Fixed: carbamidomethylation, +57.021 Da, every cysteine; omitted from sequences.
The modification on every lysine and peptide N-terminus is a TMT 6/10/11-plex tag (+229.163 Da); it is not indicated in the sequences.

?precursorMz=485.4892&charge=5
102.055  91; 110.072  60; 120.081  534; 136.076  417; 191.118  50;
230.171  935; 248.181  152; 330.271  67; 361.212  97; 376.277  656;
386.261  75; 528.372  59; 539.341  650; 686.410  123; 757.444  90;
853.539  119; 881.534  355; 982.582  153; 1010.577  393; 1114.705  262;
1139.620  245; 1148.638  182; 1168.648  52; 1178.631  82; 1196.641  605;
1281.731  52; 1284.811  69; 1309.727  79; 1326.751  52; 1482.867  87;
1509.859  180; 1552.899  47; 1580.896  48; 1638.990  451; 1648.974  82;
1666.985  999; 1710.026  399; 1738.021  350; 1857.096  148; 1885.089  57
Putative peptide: MYKEEGLKAFYK
P(correct): 99%
Could also be: -
PTMs: only the fixed ones
Molecular formula: C103[13C]16H187N19[15N]4O27S
Theoretical neutral mass: 2422.4106 Da
Error: -0.4 ppm
Share of listed intensity explained: 90%
Backbone bonds with an ion: 10 of 11
Taxon: Homo sapiens
Precursor neutral mass: 2422.410 Da
Order not shown by the fragments: Y2-K3
Identified fragments:
376.277 y_1 +K
539.341 y_2 +Y
686.410 y_3 +F
757.444 y_4 +A
1114.705 y_5 +K
1284.811 y_7 +GL
361.212 b_1 +M
881.534 b_3 +YK
1010.577 b_4 +E
1139.620 b_5 +E
1196.641 b_6 +G
1309.727 b_7 +L
1666.985 b_8 +K
1738.021 b_9 +A
1885.089 b_10 +F
1178.631 b_6-H2O
1648.974 b_8-H2O
853.539 a_3
982.582 a_4
1168.648 a_6
1281.731 a_7
1638.990 a_8
1710.026 a_9
1857.096 a_10
528.372 internal GLK
102.055 imm E
120.081 imm F
136.076 imm Y
230.171 whole tag

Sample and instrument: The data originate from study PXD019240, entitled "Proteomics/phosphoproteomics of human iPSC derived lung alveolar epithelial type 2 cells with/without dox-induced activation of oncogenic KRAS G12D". Source species: Homo sapiens. Experimental condition: strain: iPSC line with NKX2-1 GFP and SFTPC tdTomato reporters; material: iPSC-derived alveolar epithelial type 2 cells; genotype: doxycycline-inducible KRAS G12D in AAVS1; extract: whole proteome; tmt mix: doxycycline vs vehicle. The protein sample was treated with trypsin for digestion. Instrument used: Q Exactive HF-X. Where isotope peaks gave a fragment's charge, it was converted to its singly charged m/z.